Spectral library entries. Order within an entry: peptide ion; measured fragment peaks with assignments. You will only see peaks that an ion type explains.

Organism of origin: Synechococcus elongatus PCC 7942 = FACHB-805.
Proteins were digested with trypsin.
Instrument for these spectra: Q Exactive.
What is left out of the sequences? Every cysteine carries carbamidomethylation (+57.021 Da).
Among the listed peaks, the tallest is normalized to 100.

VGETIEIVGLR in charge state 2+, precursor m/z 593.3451
102.06 33 Imm-E
129.10 43 a2
157.10 46 b2
158.09 30 y1-NH3
175.12 100 y1
345.22 14 y3
444.29 17 y4
557.38 25 y5
686.42 47 y6
799.50 23 y7
900.55 22 y8
1086.61 21 y10
Confidence: 99%